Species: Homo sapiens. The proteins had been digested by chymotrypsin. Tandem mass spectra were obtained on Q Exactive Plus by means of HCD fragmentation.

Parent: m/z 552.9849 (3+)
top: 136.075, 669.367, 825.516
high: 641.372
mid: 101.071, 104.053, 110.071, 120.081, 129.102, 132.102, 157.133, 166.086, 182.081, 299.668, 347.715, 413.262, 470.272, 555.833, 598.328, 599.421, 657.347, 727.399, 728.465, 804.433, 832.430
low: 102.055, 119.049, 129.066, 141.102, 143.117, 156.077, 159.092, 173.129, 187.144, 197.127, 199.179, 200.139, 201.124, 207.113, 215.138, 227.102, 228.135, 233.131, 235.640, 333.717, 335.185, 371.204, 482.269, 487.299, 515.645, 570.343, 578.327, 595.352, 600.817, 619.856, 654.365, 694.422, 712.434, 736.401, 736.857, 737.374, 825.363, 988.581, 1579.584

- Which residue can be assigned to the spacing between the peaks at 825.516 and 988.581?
  The spacing of 163.065 matches tyrosine (Y), whose residue mass is 163.063.

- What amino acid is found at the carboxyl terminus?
  L/I, leucine or isoleucine.

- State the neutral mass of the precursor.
  Using (m/z − 1.00728) × 3, the mass is 1655.933 Da.

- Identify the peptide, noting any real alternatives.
  RDVVQAYPEVRIVL [very strong, 99%]

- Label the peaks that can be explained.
  imm(Q) (101.071) | imm(E) (102.055) | y1 (132.102) | imm(Y) (136.075) | int. VQ-CO (200.139) | int. PE (227.102) | int. VQ (228.135) | b4++ (235.640) | b5++ (299.668) | b6++ (335.185) | b3 (371.204) | y7++ (413.262) | b4 (470.272) | int. PEVR (482.269) | int. PEVRI (595.352) | b5 (598.328) | y5 (599.421) | a6 (641.372) | b11++ (657.347) | b6 (669.367) | int. PEVRIV (694.422) | y6 (728.465) | a7 (804.433) | y7 (825.516) | b7 (832.430) | y8 (988.581)

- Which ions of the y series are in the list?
  y1, y5, y6, y7 and y8.

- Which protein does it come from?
  ATP-dependent RNA helicase A (DHX9, Q08211), residues 528 to 541.